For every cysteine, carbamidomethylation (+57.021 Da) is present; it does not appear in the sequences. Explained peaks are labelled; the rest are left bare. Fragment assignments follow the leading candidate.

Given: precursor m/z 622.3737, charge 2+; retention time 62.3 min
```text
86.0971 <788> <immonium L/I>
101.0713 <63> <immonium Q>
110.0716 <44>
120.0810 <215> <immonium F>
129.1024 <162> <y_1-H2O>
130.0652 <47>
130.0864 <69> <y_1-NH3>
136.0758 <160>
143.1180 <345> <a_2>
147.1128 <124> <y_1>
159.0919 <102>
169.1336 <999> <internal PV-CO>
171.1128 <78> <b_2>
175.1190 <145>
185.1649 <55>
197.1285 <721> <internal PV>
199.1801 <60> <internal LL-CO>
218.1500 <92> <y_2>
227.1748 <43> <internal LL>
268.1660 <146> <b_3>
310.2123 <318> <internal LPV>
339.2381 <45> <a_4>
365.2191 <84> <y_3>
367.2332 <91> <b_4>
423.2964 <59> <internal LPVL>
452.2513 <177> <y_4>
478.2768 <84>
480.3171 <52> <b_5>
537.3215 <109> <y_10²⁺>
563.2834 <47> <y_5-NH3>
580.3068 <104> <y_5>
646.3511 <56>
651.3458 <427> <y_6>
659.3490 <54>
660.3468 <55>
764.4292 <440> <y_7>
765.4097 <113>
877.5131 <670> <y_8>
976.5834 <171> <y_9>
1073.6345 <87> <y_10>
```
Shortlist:
  GLPVLLAQSFAK [99%]
Modifications: none | Chemical formula: C59H98N14O15 | Mass error: -0.6 ppm | Explained intensity: 88% | Bond coverage: 10 of 11 | Species: Phaeodactylum tricornutum

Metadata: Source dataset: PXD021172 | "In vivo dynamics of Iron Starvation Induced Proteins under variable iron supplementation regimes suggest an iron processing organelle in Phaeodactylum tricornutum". Organism(s): Phaeodactylum tricornutum. Recorded for this sample: material: cells. The proteins had been digested by trypsin. Source instrument: Q Exactive Plus.